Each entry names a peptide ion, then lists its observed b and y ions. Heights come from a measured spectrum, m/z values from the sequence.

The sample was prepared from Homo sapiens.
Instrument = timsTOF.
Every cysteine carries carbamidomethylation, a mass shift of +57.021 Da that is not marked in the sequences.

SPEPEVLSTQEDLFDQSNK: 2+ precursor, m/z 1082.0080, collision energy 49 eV
540.2300/34% b5+
591.2733/42% y5+
639.2985/100% b6+
738.3417/38% y6+
752.3825/49% b7+
839.4146/65% b8+
851.4258/46% y7+
1068.5208/74% b10+
1095.4952/43% y9+
1312.5903/8% b12+
1411.6335/26% y12+
1623.7860/17% y14+

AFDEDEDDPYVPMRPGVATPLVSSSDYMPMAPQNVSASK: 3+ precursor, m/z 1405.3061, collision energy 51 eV
822.2788/52% b7+
830.4366/55% y8+
901.4738/84% y9+
937.3058/100% b8+
1129.5670/22% y11+
1260.6075/59% y12+
1296.4902/51% b11+
1459.7141/81% y28++
1543.1757/22% b28++

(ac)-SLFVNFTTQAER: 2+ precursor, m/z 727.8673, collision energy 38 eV
243.1339/94% b2+
503.2572/57% y4+
603.3137/100% b5+
604.3049/58% y5+
750.3821/42% b6+
851.4298/75% b7+
852.4210/31% y7+
952.4775/48% b8+